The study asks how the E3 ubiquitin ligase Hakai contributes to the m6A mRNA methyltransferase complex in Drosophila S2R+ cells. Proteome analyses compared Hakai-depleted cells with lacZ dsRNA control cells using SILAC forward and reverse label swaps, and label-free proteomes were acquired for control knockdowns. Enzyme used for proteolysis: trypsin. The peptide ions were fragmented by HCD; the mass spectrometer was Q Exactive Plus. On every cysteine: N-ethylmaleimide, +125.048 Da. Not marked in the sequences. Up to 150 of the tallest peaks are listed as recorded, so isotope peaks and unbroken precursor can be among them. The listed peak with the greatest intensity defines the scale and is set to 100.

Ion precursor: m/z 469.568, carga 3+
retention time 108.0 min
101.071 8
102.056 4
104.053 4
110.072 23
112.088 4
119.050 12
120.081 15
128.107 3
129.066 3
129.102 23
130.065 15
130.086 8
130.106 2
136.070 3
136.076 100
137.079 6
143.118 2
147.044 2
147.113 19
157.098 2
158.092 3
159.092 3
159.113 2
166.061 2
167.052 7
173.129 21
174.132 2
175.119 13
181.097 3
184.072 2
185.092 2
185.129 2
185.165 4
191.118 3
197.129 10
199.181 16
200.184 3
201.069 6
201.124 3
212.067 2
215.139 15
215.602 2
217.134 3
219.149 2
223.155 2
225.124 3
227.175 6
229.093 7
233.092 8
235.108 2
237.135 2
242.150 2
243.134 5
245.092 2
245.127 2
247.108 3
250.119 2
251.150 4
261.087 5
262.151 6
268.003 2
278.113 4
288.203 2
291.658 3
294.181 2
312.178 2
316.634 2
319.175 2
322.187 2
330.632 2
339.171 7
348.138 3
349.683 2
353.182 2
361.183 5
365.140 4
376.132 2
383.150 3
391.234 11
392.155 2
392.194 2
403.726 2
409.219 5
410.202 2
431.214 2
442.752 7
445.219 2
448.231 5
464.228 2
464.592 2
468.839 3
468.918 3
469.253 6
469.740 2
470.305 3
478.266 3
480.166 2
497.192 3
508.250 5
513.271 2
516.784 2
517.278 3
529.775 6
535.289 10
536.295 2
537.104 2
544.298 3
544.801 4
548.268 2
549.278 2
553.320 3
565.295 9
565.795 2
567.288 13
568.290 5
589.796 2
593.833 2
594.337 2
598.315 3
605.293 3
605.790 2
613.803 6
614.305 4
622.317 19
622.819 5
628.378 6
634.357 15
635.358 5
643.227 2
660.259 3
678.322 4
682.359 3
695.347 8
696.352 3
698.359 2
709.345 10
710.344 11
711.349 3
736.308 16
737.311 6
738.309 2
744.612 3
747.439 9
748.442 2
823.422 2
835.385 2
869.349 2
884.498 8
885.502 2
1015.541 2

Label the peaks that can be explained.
{"104.053": "imm(M)", "110.072": "imm(H)", "120.081": "imm(F)", "129.102": "y1-H2O", "130.086": "y1-NH3", "130.106": "y1-H2O M+1", "136.076": "imm(Y)", "137.079": "imm(Y) M+1", "147.113": "y1", "157.098": "int. VG", "185.092": "int. SP", "217.134": "int. PF-CO", "223.155": "int. HI-CO", "229.093": "int. NN", "245.127": "int. PF", "250.119": "a2", "251.150": "int. HI", "261.087": "b2-NH3", "278.113": "b2", "294.181": "y2", "330.632": "b5²⁺", "383.150": "int. NMH", "391.234": "y3", "392.155": "b3", "442.752": "y8²⁺", "478.266": "y4", "497.192": "int. NNMH", "517.278": "y5-H2O", "535.289": "y5", "536.295": "y5 M+1", "565.295": "y10²⁺", "565.795": "y10²⁺ M+1", "613.803": "y11-NH3²⁺", "614.305": "y11-NH3²⁺ M+1", "622.317": "y11²⁺", "622.819": "y11²⁺ M+1", "634.357": "y6", "635.358": "y6 M+1", "643.227": "b5-NH3", "660.259": "b5", "747.439": "y7", "748.442": "y7 M+1", "884.498": "y8", "885.502": "y8 M+1", "1015.541": "y9"}

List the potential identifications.
YNNMHIVGSPFK
Match probability: 99%

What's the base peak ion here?
m/z 136.076 corresponds to imm(Y), i.e. the immonium ion of tyrosine.